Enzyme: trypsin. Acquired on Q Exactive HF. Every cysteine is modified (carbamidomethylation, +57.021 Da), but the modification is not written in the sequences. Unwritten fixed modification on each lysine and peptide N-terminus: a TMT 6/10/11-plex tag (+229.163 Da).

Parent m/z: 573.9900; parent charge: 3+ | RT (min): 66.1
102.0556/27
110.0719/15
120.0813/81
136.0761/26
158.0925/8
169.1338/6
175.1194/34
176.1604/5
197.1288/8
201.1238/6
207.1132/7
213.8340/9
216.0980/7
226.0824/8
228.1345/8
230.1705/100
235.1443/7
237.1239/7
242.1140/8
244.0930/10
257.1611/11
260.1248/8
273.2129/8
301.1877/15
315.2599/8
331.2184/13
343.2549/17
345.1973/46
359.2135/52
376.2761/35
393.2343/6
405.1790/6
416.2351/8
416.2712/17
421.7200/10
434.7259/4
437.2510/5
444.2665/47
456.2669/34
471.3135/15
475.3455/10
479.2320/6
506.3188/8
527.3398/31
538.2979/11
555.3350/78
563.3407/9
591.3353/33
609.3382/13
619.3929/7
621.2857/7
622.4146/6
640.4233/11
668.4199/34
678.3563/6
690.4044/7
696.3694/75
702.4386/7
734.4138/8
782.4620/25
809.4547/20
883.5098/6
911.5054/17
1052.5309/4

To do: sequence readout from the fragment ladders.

The precursor ion (m/z 573.9900, charge 3+) has a neutral mass of 1718.948 Da.

y ions in order from the C-terminus, measured from water plus a proton (19.018):
y1 175.1194: +156.1016 = R
y3 437.2510: +262.1316 = perhaps V + Y (order unknown)
y4 538.2979: +101.0469 = T
y5 609.3382: +71.0403 = A
y6 696.3694: +87.0312 = S
y7 809.4547: +113.0853 = L/I
y9 1052.5309: +243.0762 = perhaps D + Q, or E + N (order unknown)
Beyond the last y ion, up to the whole peptide (MH+): 667.42 = a gap that this step does not resolve

The b ladder begins at 1.007 (a proton) and is read from the N-terminus:
b1 359.2135: +358.2062 = E with the terminal +229.16
b2 456.2669: +97.0534 = P
b3 555.3350: +99.0681 = V
b4 668.4199: +113.0849 = L/I
b5 782.4620: +114.0421 = N
b6 911.5054: +129.0434 = E

Putting the steps together: EPVLNELSAT[262.1316]R. This is not a full sequence. Each L may be isoleucine.

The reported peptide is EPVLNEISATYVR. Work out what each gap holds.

YV accounts for the 262.1316 gap (calc. 262.132).
The peptide's calculated mass is 1718.941 Da.

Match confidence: confident
Peak identities: y1 = 175.1194, y3 = 437.2510, y4 = 538.2979, y5 = 609.3382, y6 = 696.3694, y7 = 809.4547, y9 = 1052.5309, b1 = 359.2135, b2 = 456.2669, b3 = 555.3350, b4 = 668.4199, b5 = 782.4620, b6 = 911.5054, y1-NH3 = 158.0925, y2-NH3 = 257.1611, y6-H2O = 678.3563, a1 = 331.2184, a3 = 527.3398, a4 = 640.4233, a6 = 883.5098, internal-PV-CO = 169.1338, internal-PV = 197.1288, internal-IS = 201.1238, internal-NE-CO = 216.0980, internal-NE-H2O = 226.0824, internal-LN = 228.1345, internal-SAT-H2O = 242.1140, internal-NE = 244.0930, internal-SAT = 260.1248, imm(E) = 102.0556, imm(Y) = 136.0761, intact tag = 230.1705